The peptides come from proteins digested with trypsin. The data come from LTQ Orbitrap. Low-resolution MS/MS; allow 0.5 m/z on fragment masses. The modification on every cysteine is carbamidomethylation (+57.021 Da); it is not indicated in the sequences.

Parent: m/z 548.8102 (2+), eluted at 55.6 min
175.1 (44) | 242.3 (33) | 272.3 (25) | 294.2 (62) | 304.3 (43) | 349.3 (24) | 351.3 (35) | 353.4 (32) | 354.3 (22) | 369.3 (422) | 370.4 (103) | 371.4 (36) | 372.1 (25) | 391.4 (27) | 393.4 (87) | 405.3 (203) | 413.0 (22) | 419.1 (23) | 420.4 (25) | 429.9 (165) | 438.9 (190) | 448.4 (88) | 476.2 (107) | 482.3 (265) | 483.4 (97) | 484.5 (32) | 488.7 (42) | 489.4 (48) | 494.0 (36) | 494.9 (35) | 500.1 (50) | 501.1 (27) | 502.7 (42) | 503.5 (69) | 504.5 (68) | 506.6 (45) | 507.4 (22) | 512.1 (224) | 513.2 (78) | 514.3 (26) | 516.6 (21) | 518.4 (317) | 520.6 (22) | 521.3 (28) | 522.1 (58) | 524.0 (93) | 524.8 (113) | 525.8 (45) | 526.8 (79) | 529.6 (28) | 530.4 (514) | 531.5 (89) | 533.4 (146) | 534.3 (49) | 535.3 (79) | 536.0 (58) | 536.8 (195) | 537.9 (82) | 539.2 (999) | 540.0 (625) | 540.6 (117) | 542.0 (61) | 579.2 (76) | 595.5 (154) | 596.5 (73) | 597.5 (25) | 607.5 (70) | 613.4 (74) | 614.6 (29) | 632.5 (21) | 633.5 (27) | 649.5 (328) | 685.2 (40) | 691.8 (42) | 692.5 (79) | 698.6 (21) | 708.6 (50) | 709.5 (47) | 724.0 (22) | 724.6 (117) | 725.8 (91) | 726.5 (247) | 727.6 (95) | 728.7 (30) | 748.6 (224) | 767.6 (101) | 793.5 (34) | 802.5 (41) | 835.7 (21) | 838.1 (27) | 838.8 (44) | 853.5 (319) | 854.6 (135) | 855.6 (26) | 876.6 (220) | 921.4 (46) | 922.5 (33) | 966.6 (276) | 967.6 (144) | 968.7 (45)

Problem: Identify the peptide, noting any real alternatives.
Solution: ELQLGGLNPR 85% or none of these 15%

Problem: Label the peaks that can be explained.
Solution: y1 at 175.1, y2 at 272.3, b3-H2O at 353.4, y3-NH3 at 369.3, y3-NH3 M+1 at 370.4, y4-NH3 at 482.3, y4-NH3 M+1 at 483.4, y6 at 613.4, y6 M+1 at 614.6, y7 at 726.5, y7 M+1 at 727.6

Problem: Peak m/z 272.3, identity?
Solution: The identity of the m/z 272.3 peak is y2: the last 2 residues (PR), charge 1+.

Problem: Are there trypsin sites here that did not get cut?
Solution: No missed sites.

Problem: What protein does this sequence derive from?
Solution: Protein CFT1 (CFT1, Q06632), residues 1280 to 1289.

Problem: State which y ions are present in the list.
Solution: y1, y2, y6 and y7.